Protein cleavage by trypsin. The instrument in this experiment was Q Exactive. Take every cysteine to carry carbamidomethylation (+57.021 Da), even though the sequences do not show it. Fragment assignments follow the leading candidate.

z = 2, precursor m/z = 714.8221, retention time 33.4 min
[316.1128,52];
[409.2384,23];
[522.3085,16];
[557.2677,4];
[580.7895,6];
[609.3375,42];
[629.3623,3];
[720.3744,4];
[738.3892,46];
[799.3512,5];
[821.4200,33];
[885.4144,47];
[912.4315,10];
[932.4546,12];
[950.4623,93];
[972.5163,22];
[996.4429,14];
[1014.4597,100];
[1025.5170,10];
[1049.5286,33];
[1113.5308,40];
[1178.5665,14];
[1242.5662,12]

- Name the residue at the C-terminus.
  Residue: arginine (R).

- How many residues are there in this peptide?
  A total of 12 residues.

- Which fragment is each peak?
  y4 = 522.3085; y5 +S = 609.3375; y6 +E = 738.3892; y7 +M(ox) = 885.4144; y8 +E = 1014.4597; y9 +V = 1113.5308; y9^2+ = 557.2677; y10 +E = 1242.5662; b3 +GEE = 316.1128; y6-H2O = 720.3744; y7-CH4SO = 821.4200; y8-CH4SO = 950.4623; y8-H2O = 996.4429; y9-CH4SO = 1049.5286; y10-CH4SO = 1178.5665

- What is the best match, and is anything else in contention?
  1. GEEVEM(ox)ESLFSR (0.99)

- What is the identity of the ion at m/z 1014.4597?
  m/z 1014.4597: y8, the last 8 residues (EMESLFSR), charge 1+.

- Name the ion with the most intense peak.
  You are looking at y8 at m/z 1014.4597, which corresponds to the last 8 residues (EMESLFSR), charge 1+.